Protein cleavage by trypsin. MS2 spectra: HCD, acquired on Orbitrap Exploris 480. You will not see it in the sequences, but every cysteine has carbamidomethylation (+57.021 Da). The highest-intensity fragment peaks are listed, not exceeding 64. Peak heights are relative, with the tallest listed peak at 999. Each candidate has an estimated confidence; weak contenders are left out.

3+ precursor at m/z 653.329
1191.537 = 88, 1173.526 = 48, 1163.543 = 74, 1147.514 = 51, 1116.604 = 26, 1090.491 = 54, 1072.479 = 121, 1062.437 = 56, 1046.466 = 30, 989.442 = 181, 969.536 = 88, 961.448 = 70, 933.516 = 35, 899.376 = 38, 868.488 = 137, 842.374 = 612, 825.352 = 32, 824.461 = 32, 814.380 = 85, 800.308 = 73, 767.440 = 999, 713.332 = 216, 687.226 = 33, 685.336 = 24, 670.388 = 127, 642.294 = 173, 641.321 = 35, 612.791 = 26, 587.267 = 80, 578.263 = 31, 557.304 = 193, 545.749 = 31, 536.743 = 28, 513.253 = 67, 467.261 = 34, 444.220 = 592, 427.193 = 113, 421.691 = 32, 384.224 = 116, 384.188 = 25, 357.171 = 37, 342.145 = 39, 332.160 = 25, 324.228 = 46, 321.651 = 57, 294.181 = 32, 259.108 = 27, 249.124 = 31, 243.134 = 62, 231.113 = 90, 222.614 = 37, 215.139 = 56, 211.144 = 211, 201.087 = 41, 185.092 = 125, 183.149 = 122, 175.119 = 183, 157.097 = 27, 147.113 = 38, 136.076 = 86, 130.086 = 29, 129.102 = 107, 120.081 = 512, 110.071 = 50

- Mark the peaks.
  120.081: imm F | 175.119: y1+ | 183.149: PL-CO internal | 201.087: EA internal | 211.144: PL internal | 222.614: y4++ | 231.113: FT-H2O internal | 249.124: FT internal | 321.651: b5++ | 324.228: PLI internal | 357.171: b6++ | 384.224: y7++ | 421.691: b7++ | 427.193: y4-NH3+ | 444.220: y4+ | 513.253: b4+ | 536.743: b9-H2O++ | 545.749: b9++ | 557.304: y5+ | 587.267: b10-H2O++ | 642.294: b5+ | 670.388: y6+ | 685.336: a6+ | 713.332: b6+ | 767.440: y7+ | 814.380: a7+ | 825.352: b7-NH3+ | 842.374: b7+ | 868.488: y8+ | 961.448: a8+ | 969.536: y9+ | 989.442: b8+ | 1072.479: b9-H2O+ | 1090.491: b9+ | 1116.604: y10+ | 1163.543: a10+ | 1173.526: b10-H2O+ | 1191.537: b10+

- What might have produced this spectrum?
  - RNNQEAEFTTPLIPGDR, 0.99

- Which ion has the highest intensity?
  The ion at m/z 767.440 is y7+, corresponding to the last 7 residues (PLIPGDR), charge 1+.